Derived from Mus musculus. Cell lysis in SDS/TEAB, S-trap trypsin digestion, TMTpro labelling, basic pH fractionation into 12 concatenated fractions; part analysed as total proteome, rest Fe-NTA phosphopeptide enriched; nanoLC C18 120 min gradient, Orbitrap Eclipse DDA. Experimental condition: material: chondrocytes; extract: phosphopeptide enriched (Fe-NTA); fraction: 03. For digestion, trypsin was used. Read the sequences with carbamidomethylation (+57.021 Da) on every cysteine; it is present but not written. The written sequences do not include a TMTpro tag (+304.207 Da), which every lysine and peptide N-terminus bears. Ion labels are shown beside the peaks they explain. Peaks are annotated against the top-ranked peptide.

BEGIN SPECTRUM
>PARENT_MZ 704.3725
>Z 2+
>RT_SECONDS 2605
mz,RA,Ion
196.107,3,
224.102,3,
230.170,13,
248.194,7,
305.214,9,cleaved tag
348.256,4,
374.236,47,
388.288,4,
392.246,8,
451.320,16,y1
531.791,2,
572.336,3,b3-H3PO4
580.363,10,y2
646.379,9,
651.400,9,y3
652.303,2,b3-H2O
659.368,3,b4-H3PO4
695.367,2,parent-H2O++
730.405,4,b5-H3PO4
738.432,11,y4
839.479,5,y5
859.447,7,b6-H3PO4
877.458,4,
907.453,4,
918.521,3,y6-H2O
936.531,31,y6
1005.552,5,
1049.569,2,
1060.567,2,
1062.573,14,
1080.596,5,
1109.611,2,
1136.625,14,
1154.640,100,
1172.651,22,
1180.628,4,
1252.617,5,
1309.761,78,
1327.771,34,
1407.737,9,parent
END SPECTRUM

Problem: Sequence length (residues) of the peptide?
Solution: 7 residues in total.

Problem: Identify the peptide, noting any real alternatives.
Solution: S(ph)PTSAEK (0.99)

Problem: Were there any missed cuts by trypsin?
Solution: Zero missed sites.

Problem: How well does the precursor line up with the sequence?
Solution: We calculate m/z 704.3725, so the error is +0.1 ppm.